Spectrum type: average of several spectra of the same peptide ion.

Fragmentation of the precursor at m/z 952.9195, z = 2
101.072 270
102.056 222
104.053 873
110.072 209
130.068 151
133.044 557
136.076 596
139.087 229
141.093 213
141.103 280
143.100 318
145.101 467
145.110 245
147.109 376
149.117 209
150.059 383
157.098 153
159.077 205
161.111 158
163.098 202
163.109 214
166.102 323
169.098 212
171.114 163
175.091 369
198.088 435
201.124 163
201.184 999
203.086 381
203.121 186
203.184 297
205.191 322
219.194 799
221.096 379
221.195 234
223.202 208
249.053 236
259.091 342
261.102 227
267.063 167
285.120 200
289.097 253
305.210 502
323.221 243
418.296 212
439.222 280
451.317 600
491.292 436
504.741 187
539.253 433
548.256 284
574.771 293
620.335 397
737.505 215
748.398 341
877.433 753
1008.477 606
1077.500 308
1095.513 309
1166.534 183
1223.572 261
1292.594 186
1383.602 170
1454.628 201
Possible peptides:
1) [+304.2054]-WEQEMSAGC[+57.0215]AVMAM - confident
Explained intensity: 37% | Backbone bonds with an ion: 12 of 13 | Protein's organism: Escherichia coli | Order not shown by the fragments: V11-M12
Annotated peaks: Q immonium (101.072) | E immonium (102.056) | M immonium (104.053) | C(cam) immonium (133.044) | y1 (150.059) | y2-18 (203.086) | y2 (221.096) | internal-AGC[+57.0215] (289.097) | intact tag (305.210) | b1 (491.292) | b2 (620.335) | b3 (748.398) | b4 (877.433) | b5 (1008.477) | b6-18 (1077.500) | b6 (1095.513) | b7 (1166.534) | b8 (1223.572) | b9 (1383.602) | b10 (1454.628)

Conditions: The origin of the sample is Escherichia coli. The fragmentation method was HCD.